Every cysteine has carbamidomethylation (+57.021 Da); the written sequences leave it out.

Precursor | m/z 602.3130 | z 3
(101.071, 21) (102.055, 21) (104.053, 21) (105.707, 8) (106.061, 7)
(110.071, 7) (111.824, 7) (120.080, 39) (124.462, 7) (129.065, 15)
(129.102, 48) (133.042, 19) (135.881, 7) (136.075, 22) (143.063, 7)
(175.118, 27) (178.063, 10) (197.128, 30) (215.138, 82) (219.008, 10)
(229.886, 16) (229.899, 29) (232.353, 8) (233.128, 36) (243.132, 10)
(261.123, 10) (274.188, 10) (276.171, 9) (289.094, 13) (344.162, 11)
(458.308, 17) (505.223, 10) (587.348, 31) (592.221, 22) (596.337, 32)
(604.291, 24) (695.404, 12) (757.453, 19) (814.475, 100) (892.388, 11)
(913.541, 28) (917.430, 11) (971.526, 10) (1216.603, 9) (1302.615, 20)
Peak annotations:
101.071: immonium Q
102.055: immonium E
104.053: immonium M
133.042: immonium C(cam)
175.118: y1
274.188: y2
458.308: y4
505.223: b4
587.348: y5
604.291: b5
757.453: y7
814.475: y8
892.388: b7
913.541: y9
Best match: NKMMVCQVGGIEALVR
P(correct): 99%
Alternatives: nothing close
Elemental formula: C75H133N23O22S3
Monoisotopic mass: 1803.9158 Da
Error: +0.8 ppm
Cleavages seen: 9 of 15
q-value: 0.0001
Protein: Catenin beta-1 (CTNNB1, P35222)

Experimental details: Taxon: Homo sapiens. The sample: strain: HEK293T; material: cells, streptavidin pull-down of biotinylated proteins; treatment: biotin; dose: 500 µM biotin; time: 0.5 h biotin labelling; medium: DMEM with 10% fetal bovine serum. The protease here was trypsin. Fragmentation was carried out by HCD, with LTQ Orbitrap Velos as the instrument.